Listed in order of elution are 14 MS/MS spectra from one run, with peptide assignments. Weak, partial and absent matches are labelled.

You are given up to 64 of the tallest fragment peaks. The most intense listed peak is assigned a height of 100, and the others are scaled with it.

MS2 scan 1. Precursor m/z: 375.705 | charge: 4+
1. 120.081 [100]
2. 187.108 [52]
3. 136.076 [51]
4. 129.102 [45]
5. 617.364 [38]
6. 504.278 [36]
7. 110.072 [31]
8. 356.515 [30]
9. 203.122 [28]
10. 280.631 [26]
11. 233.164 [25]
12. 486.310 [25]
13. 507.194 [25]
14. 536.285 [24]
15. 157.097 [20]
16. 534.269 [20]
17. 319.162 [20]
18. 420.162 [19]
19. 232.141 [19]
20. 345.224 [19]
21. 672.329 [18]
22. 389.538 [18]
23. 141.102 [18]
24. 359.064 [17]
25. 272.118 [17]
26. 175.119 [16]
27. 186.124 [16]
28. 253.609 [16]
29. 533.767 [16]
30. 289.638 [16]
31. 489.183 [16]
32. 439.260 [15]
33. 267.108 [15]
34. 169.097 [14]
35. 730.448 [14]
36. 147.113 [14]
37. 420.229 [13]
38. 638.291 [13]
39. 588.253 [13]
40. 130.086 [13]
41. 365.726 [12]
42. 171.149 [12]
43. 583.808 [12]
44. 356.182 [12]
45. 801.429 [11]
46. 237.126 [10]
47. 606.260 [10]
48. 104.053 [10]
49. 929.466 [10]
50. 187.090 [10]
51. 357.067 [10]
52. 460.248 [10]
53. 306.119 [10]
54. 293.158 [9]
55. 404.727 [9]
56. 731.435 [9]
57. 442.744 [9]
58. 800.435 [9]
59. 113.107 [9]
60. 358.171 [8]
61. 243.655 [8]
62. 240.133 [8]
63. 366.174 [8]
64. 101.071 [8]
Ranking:
#1 QGHNSVFLIK[Carbamidomethyl]GDK [leaning, 65%]
#2 QGHNSVFLIKGD[Carbamidomethyl]K [doubtful, 10%]
#3 other [doubtful, 25%]
Observed mass: 1498.791 Da
Peak assignments under the best match:
- a1, 101.071
- Imm-H, 110.072
- Imm-F, 120.081
- y1-H2O, 129.102
- y1-NH3, 130.086
- y1, 147.113
- b5-H2O^2+, 253.609
- b3-NH3, 306.119
- y3, 319.162
- internal K[Carbamidomethyl]GD, 358.171
- y6^2+, 365.726
- b4-NH3, 420.162
- y7^2+, 439.260
- y4, 504.278
- b5-NH3, 507.194
- b6-NH3, 606.260
- y5, 617.364
- y6, 730.448

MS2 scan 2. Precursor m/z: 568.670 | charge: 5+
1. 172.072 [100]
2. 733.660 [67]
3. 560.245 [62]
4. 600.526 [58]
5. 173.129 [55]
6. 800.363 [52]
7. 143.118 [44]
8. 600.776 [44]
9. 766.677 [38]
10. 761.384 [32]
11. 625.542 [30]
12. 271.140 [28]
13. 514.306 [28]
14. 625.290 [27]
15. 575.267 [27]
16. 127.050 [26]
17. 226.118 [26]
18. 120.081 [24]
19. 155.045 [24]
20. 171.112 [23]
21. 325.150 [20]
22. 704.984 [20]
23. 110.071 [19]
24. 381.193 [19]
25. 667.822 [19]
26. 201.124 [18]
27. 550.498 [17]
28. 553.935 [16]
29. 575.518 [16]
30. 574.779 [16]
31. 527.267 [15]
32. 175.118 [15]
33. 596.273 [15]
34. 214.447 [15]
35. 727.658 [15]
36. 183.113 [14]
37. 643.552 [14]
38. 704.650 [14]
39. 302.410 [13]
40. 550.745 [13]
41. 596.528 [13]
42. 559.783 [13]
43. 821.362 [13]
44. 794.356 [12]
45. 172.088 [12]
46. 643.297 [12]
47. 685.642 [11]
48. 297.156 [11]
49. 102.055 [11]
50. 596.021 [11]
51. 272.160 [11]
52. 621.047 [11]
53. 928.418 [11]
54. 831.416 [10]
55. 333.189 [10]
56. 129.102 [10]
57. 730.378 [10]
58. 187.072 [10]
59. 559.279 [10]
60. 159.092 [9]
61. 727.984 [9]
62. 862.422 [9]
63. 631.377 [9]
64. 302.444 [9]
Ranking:
#1 GNVAVTVSGHTC[Carbamidomethyl]QH[Carbamidomethyl]WSAQTPHTHNR [doubtful, 35%]
#2 GNVAVTVSGH[Carbamidomethyl]TC[Carbamidomethyl]QHWSAQTPHTHNR [doubtful, 35%]
#3 other [doubtful, 30%]
Observed mass: 2838.314 Da
Peak assignments under the best match:
- Imm-H, 110.071
- b2-NH3, 155.045
- Imm-W, 159.092
- b2, 172.072
- y1, 175.118
- b3, 271.140
- internal AVT, 272.160
- b4-NH3, 325.150
- y6^2+, 381.193
- y4, 527.267
- y10^2+, 574.779
- y11^2+, 667.822
- y16^3+, 685.642
- y17^3+, 704.650
- y17^3+ iso1, 704.984
- y18^3+, 733.660
- y6, 761.384
- y19^3+, 766.677
- y20^3+, 800.363
- y7, 862.422

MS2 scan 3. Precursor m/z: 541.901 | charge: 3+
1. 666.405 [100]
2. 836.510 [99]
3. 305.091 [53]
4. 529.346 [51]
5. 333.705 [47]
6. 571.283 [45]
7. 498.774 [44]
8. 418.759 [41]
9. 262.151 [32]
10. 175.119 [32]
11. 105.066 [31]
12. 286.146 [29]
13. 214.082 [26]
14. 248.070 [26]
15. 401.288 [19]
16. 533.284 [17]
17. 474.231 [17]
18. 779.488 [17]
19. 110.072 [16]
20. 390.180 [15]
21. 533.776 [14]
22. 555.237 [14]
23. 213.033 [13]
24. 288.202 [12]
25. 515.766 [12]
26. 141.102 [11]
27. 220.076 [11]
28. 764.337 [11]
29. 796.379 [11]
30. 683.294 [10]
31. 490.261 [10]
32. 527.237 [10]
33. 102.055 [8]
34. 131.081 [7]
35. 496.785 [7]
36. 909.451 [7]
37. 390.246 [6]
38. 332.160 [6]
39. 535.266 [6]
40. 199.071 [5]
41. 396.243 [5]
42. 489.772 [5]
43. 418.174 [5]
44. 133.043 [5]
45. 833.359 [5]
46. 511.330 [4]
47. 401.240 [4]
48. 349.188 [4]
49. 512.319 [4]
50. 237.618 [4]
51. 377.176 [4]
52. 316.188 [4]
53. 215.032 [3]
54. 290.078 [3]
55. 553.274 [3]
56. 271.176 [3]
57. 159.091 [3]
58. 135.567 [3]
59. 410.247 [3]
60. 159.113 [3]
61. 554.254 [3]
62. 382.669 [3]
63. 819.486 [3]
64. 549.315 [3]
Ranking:
#1 K[Carbamidomethyl]YWNDC[Carbamidomethyl]EPPDSR [leaning, 70%]
#2 other [doubtful, 30%]
Observed mass: 1622.681 Da
Peak assignments:
- Imm-E, 102.055
- Imm-C(cam), 133.043
- Imm-W, 159.091
- y1, 175.119
- y4^2+, 237.618
- y2, 262.151
- y5^2+, 286.146
- b2-NH3, 332.160
- b2, 349.188
- y3, 377.176
- b5^2+, 382.669
- y4, 474.231
- b3, 535.266
- y5-H2O, 553.274
- y5-NH3, 554.254
- y5, 571.283
- y6-NH3, 683.294
- b5, 764.337

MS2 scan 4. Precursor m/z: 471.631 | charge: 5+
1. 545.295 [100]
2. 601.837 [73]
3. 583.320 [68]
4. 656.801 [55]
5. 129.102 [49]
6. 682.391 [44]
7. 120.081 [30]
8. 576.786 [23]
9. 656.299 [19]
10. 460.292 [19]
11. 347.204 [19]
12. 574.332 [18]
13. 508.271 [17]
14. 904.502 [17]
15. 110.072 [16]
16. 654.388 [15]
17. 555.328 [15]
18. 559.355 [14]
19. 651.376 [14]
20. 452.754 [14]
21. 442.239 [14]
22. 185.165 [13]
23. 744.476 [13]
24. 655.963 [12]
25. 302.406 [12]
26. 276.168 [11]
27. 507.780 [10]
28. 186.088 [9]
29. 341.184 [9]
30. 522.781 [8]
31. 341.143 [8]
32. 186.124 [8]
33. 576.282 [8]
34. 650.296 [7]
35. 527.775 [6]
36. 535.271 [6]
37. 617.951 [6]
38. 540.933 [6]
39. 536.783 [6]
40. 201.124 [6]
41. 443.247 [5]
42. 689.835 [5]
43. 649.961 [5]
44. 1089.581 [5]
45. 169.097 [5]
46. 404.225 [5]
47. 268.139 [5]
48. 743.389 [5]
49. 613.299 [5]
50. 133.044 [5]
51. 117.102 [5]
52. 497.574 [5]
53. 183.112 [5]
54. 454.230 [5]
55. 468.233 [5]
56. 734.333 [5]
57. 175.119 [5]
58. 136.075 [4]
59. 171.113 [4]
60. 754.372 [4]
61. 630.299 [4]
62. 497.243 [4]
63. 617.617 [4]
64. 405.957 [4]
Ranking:
#1 FKLDDDLEHQGGHVLDH[Carbamidomethyl]GHK [doubtful, 25%]
#2 FKLDDDLEHQGGHVLDHGH[Carbamidomethyl]K [doubtful, 15%]
#3 other [tentative, 60%]
Observed mass: 2353.119 Da
Peak assignments under the best match:
- Imm-H, 110.072
- Imm-F, 120.081
- y1-H2O, 129.102
- b3-H2O^2+, 186.124
- y4^2+, 268.139
- b2, 276.168
- y4, 535.271
- y14^3+, 540.933
- y16^3+, 617.617
- y16^3+ iso1, 617.951
- y5, 650.296
- y17^3+, 655.963
- y17^3+ iso1, 656.299
- y12^2+, 689.835
- b6, 734.333

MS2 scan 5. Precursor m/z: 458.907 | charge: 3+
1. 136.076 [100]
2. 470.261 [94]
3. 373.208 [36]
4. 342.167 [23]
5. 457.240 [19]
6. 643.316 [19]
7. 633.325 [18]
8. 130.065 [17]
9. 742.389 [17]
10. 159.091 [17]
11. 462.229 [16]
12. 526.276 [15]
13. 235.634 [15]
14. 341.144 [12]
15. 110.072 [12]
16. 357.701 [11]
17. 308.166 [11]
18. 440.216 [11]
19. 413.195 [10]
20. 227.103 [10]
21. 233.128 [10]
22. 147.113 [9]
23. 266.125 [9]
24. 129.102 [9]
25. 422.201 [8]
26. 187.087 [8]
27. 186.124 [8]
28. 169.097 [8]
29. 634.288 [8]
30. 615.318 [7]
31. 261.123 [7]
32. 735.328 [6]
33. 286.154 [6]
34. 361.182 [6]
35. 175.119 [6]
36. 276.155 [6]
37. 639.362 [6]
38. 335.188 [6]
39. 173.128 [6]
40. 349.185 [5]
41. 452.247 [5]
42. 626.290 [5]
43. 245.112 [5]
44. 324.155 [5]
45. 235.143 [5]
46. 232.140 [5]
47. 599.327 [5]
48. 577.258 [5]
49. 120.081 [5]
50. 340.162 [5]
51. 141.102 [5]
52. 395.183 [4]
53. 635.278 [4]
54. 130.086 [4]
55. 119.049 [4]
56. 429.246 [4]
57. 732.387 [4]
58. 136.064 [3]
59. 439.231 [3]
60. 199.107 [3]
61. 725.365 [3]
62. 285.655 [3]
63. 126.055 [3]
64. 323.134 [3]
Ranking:
#1 GDK[Carbamidomethyl]VWVYPPEK [tentative, 60%]
#2 [Carbamidomethyl]-GDKVWVYPPEK [doubtful, 10%]
#3 GD[Carbamidomethyl]KVWVYPPEK [doubtful, 5%]
#4 other [doubtful, 25%]
Observed mass: 1373.699 Da
Peak assignments under the best match:
- y1-H2O, 129.102
- y1-NH3, 130.086
- Imm-Y, 136.076
- y1, 147.113
- Imm-W, 159.091
- internal PE-CO, 199.107
- internal PE, 227.103
- internal YP-CO, 233.128
- y4^2+, 235.634
- internal YP, 261.123
- y2, 276.155
- internal VW, 286.154
- internal PPE, 324.155
- b3-H2O, 340.162
- b3-NH3, 341.144
- y3, 373.208
- a4, 429.246
- b4-H2O, 439.231
- b4-NH3, 440.216
- y4-H2O, 452.247
- b4, 457.240
- y4, 470.261
- y5-H2O, 615.318
- b5-NH3, 626.290
- y5, 633.325
- b5, 643.316
- b6-NH3, 725.365
- y6, 732.387
- b6, 742.389

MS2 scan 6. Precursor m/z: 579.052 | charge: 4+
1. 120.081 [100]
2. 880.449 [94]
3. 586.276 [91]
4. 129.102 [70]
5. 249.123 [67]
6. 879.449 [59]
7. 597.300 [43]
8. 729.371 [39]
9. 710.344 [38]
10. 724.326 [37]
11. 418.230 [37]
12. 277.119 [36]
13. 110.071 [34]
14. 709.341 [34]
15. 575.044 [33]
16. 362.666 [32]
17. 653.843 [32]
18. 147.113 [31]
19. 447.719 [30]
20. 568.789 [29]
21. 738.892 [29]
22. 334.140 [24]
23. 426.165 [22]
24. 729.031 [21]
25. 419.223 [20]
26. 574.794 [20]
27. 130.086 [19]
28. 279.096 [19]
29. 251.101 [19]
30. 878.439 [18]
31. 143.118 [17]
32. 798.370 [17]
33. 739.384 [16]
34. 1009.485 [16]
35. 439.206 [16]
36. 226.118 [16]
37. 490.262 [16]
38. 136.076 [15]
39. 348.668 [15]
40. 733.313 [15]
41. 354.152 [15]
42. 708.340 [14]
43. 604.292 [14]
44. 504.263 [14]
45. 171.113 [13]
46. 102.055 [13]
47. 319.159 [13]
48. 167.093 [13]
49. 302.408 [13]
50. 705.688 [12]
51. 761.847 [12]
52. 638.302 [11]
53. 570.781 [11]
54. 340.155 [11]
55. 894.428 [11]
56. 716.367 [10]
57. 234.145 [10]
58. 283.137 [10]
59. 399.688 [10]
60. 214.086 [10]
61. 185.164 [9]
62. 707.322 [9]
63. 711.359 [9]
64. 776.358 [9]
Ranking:
#1 KAEEEHLGILGPQLH[Carbamidomethyl]ADVGDK [fairly confident, 90%]
Calculated mass: 2312.1761 Da
Backbone bonds with an ion: 12 of 20
From protein: Ceruloplasmin (CP, P00450)
Position in protein: 799-819
Observed mass: 2312.179 Da
Peak assignments:
- Imm-E, 102.055
- Imm-H, 110.071
- y1-H2O, 129.102
- y1-NH3, 130.086
- y1, 147.113
- internal GPQ, 283.137
- y3, 319.159
- b6-NH3^2+, 354.152
- b6^2+, 362.666
- y7^2+, 399.688
- y4, 418.230
- b8-NH3^2+, 439.206
- b8^2+, 447.719
- b9^2+, 504.263
- y10^2+, 568.789
- precursor-NH3^4+, 574.794
- precursor-NH3^4+ iso1, 575.044
- y6-H2O, 586.276
- y11^2+, 597.300
- y6, 604.292
- y12^2+, 653.843
- b6, 724.326
- y20^3+, 729.031
- y20^3+ iso1, 729.371
- y14^2+, 738.892
- y7, 798.370
- b8, 894.428

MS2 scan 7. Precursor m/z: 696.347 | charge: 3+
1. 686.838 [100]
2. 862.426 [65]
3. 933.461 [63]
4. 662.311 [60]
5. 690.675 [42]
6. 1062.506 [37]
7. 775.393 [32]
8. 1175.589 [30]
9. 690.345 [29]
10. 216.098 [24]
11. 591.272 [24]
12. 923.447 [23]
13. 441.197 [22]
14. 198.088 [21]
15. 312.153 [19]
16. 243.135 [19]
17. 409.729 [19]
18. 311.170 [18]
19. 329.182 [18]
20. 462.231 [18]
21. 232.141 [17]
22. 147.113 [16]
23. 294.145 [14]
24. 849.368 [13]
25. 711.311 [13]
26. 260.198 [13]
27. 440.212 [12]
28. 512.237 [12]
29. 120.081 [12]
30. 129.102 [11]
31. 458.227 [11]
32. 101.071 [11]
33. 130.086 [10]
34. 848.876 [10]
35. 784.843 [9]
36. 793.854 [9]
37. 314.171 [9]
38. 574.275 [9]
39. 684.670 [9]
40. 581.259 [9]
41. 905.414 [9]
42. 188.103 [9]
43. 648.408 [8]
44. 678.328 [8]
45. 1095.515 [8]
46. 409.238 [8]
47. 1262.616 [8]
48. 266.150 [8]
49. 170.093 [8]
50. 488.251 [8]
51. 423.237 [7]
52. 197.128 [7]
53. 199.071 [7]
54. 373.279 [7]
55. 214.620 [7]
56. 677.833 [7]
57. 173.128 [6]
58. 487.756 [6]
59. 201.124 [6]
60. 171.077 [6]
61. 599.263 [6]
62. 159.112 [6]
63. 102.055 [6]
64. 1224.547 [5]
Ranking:
#1 QLK[Carbamidomethyl]EHAVEGDC[Carbamidomethyl]DFQLLK [tentative, 40%]
#2 QLKEH[Carbamidomethyl]AVEGDC[Carbamidomethyl]DFQLLK [doubtful, 25%]
#3 other [doubtful, 35%]
Observed mass: 2086.019 Da
Peak assignments under the best match:
- a1, 101.071
- Imm-E, 102.055
- Imm-F, 120.081
- y1-H2O, 129.102
- y1-NH3, 130.086
- y1, 147.113
- y2, 260.198
- y3, 373.279
- b7-H2O^2+, 423.237
- y7^2+, 462.231
- b8-H2O^2+, 487.756
- b8-NH3^2+, 488.251
- b10-NH3^2+, 574.275
- y5, 648.408
- y11^2+, 662.311
- precursor-H2O^3+, 690.345
- precursor-NH3^3+, 690.675
- b12-H2O^2+, 711.311
- b13-H2O^2+, 784.843
- b13^2+, 793.854
- b14-H2O^2+, 848.876
- b14-NH3^2+, 849.368
- b15-H2O^2+, 905.414
- y15^2+, 923.447
- y9, 1095.515
- y10, 1224.547

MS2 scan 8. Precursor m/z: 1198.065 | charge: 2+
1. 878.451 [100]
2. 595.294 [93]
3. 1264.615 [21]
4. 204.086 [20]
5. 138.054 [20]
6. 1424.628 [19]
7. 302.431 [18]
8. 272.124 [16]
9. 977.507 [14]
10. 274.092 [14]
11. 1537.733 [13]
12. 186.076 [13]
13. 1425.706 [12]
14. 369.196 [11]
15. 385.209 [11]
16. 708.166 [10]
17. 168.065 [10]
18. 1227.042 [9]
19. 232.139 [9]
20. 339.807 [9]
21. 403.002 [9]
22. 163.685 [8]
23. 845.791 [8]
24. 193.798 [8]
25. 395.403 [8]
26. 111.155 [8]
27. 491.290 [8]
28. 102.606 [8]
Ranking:
#1 AEALESQELC[Carbamidomethyl]GTEVPSVPEHGR [fairly confident, 90%]
Calculated mass: 2394.1122 Da
Backbone bonds with an ion: 10 of 21
From protein: Alpha-2-macroglobulin (A2M, P01023)
Position in protein: 874-895
Observed mass: 2394.115 Da
Peak assignments:
- y2, 232.139
- b3, 272.124
- y3, 369.196
- b4, 385.209
- y5, 595.294
- y8, 878.451
- y9, 977.507
- y12, 1264.615
- y13, 1424.628
- y14, 1537.733

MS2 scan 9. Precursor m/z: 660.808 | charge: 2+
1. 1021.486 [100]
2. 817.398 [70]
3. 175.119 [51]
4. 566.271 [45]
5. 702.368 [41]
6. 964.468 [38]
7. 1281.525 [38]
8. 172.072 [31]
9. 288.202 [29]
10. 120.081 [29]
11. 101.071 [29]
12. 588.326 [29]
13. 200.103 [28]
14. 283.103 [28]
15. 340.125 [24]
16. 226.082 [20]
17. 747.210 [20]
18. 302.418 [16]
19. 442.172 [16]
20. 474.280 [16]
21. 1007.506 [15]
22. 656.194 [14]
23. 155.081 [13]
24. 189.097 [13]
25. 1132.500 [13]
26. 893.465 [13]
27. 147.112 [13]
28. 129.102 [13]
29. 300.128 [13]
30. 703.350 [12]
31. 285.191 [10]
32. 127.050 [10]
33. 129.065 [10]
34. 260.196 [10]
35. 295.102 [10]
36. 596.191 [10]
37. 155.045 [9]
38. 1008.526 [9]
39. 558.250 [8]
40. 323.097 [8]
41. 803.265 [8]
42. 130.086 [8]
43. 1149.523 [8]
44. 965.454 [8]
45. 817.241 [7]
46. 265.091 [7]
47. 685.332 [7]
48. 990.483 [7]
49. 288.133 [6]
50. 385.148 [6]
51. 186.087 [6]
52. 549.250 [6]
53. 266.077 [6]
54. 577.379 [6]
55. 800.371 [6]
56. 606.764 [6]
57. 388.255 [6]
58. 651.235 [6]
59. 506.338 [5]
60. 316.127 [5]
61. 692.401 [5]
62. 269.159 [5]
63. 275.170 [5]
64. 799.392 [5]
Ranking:
#1 GNQGFN[Deamidated]NNWLR [leaning, 80%]
#2 GNQGFNN[Deamidated]NWLR [doubtful, 15%]
From protein: Cartilage acidic protein 1 (CRTAC1, Q9NQ79)
Position in protein: 437-447
Observed mass: 1319.601 Da
Peak assignments under the best match:
- Imm-Q, 101.071
- Imm-F, 120.081
- b2-NH3, 155.045
- b2, 172.072
- y1, 175.119
- internal QG, 186.087
- b3-NH3, 283.103
- y2, 288.202
- b3, 300.128
- b4-NH3, 340.125
- y3, 474.280
- y4, 588.326
- y5-NH3, 685.332
- y5, 702.368
- y6-NH3, 800.371
- y6, 817.398
- y7, 964.468
- y8, 1021.486

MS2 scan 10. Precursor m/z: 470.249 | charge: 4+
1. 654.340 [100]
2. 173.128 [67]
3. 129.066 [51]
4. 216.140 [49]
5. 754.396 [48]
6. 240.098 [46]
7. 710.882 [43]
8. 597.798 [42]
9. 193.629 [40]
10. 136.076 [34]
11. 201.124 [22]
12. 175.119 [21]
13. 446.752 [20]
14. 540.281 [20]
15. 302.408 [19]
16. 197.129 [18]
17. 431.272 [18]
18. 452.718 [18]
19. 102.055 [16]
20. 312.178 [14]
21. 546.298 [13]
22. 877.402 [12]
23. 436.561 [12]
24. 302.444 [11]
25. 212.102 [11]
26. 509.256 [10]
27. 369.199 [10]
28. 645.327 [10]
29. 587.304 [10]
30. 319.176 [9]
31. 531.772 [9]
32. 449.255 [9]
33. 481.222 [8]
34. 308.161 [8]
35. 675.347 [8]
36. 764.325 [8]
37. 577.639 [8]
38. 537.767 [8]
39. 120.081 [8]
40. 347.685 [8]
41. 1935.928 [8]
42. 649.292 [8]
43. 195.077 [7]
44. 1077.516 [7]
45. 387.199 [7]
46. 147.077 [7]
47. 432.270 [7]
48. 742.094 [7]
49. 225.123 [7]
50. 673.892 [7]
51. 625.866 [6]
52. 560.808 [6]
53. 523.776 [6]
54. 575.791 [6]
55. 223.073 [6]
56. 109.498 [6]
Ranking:
#1 EQLSLLDRFTEDAK[Carbamidomethyl]R [leaning, 75%]
#2 other [doubtful, 25%]
Observed mass: 1876.967 Da
Peak assignments:
- a1, 102.055
- Imm-F, 120.081
- internal LS-CO, 173.128
- y1, 175.119
- internal LS, 201.124
- y3^2+, 216.140
- b2-H2O, 240.098
- y3, 431.272
- y10^3+, 436.561
- y8-NH3^2+, 531.772
- y8^2+, 540.281
- y4, 546.298
- y9^2+, 597.798
- y10-H2O^2+, 645.327
- y10^2+, 654.340
- y5, 675.347
- y11^2+, 710.882
- y12^2+, 754.396

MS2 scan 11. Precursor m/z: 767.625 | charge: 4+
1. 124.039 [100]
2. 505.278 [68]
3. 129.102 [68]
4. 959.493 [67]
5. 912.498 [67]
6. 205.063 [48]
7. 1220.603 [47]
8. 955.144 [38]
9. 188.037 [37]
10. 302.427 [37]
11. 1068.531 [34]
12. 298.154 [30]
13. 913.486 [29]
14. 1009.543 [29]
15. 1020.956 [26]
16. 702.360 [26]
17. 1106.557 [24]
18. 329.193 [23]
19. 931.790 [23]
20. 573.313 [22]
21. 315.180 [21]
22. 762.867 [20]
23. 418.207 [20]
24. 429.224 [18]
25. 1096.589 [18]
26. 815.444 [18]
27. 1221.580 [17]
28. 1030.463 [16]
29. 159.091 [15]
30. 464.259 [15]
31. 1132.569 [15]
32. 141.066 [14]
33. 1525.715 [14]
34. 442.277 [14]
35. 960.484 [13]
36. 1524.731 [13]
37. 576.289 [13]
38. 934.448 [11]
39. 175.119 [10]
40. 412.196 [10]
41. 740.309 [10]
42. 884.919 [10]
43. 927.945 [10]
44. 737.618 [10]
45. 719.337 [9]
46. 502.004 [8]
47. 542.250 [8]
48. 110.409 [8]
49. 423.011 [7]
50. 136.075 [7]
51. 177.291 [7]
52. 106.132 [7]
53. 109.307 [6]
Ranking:
#1 GM[Oxidation]ADQDGLKPTIDK[Carbamidomethyl]PSEDSPPLEMLGPR [doubtful, 30%]
#2 other [leaning, 70%]
Observed mass: 3066.471 Da
Peak assignments:
- b2-CH4SO, 141.066
- y1, 175.119
- b2, 205.063
- y3, 329.193
- y4, 442.277
- y9^2+, 505.278
- y5, 573.313
- y6, 702.360
- b20^3+, 719.337
- y14^2+, 762.867
- y7, 815.444
- y8, 912.498
- y26^3+, 955.144
- y17-H2O^2+, 960.484
- y9, 1009.543
- b19-H2O^2+, 1020.956
- y19^2+, 1068.531
- y10, 1096.589
- y20^2+, 1132.569
- y14, 1524.731
- b14-H2O, 1525.715

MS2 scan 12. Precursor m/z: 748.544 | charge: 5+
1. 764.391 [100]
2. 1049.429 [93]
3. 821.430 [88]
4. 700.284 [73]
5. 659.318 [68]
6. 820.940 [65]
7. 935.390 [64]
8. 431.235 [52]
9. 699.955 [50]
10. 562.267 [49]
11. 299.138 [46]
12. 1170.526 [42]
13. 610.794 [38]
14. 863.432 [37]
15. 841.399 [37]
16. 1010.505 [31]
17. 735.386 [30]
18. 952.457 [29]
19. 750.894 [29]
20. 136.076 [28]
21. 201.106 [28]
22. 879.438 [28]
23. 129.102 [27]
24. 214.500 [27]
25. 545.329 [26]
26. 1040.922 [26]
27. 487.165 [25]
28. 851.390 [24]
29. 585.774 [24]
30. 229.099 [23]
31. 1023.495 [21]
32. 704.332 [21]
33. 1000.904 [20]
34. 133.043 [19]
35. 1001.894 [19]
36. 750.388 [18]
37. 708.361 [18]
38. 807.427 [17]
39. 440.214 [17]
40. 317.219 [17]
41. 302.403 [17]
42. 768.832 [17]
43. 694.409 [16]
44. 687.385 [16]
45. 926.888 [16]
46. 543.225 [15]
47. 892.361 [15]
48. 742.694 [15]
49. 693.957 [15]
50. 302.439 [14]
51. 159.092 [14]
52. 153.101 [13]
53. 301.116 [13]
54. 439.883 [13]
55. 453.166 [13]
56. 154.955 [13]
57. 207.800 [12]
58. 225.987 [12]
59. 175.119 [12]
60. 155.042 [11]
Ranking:
#1 DHSHGPPLPQGPPPLLPMSC[Carbamidomethyl]SSC[Carbamidomethyl]QHATFGTN[Deamidated]GAQR via the M+1 peak [leaning, 65%]
#2 DHSHGPPLPQGPPPLLPMSC[Carbamidomethyl]SSC[Carbamidomethyl]Q[Deamidated]HATFGTN[Deamidated]GAQR [doubtful, 10%]
#3 other [doubtful, 25%]
Observed mass: 3737.684 Da (M+1 peak)
Peak assignments under the best match:
- Imm-C(cam), 133.043
- y1, 175.119
- internal PM-CO, 201.106
- internal PM, 229.099
- y4, 431.235
- b13^3+, 439.883
- b13^3+ iso1, 440.214
- b11^2+, 562.267
- b12^2+, 610.794
- b13^2+, 659.318
- y19^3+, 699.955
- y19^3+ iso1, 700.284
- y7, 704.332
- b15^2+, 764.391
- b16^2+, 820.940
- b8, 841.399
- y8, 851.390
- y17^2+, 935.390
- y9, 952.457
- y18^2+, 1000.904
- y10, 1023.495
- y19-NH3^2+, 1040.922
- y19^2+, 1049.429

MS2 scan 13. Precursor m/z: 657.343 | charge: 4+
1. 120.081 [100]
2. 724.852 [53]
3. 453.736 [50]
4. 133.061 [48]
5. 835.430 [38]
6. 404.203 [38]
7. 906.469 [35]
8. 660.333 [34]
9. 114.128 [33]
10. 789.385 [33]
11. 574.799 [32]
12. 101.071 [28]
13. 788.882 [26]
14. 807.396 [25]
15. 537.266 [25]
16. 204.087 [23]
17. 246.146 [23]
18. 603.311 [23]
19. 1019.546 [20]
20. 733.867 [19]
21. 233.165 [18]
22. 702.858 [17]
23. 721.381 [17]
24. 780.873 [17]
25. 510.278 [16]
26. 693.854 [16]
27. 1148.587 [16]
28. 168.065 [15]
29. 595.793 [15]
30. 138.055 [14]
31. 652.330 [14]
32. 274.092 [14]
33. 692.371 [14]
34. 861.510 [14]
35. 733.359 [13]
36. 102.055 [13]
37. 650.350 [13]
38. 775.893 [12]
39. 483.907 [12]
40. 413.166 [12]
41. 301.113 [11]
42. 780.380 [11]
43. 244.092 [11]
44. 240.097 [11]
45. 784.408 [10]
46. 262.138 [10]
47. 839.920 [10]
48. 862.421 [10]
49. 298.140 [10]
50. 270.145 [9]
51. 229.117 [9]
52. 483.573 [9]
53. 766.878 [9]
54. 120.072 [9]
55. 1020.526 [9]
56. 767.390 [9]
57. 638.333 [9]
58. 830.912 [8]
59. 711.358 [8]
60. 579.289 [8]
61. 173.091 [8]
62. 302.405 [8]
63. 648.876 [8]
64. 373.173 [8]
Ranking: no reliable match
Observed mass: 2625.343 Da

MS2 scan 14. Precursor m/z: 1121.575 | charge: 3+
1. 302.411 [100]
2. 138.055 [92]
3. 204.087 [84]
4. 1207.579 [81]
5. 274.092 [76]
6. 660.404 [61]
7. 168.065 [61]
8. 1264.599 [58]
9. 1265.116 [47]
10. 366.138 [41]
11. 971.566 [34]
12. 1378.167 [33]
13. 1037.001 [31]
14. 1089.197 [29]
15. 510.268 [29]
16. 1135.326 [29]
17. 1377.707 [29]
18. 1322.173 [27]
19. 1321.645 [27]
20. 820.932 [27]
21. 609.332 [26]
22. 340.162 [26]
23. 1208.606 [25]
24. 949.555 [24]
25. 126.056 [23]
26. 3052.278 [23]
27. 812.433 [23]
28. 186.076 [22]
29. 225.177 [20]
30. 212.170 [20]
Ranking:
#1 VPNQGIIINPMLSDETNIC[Carbamidomethyl]N[Ammonia-loss]GKPVDGLTTLR [doubtful, 20%]
#2 VPNQGIIINPMLSDETN[Ammonia-loss]IC[Carbamidomethyl]NGKPVDGLTTLR [doubtful, 20%]
#3 other [tentative, 60%]
Observed mass: 3361.703 Da
Peak assignments under the best match:
- internal PNQ, 340.162
- internal PNQGI, 510.268
- b6, 609.332
- y6, 660.404
- y15^2+, 820.932
- b9, 949.555
- y9, 971.566
- y19^2+, 1037.001
- y22^2+, 1207.579
- y23^2+, 1264.599
- y25^2+, 1377.707

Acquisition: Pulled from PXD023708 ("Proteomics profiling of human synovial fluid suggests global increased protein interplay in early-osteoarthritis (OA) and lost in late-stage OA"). The biological material was derived from Homo sapiens. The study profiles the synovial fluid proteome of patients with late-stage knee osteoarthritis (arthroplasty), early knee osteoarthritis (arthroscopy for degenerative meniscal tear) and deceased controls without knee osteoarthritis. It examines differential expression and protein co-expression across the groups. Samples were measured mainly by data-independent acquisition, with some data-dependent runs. Experimental condition: material: synovial fluid; clinical group: knee osteoarthritis. Peptides were produced with trypsin as the protease. Fragmentation by HCD; spectra measured on Q Exactive HF-X.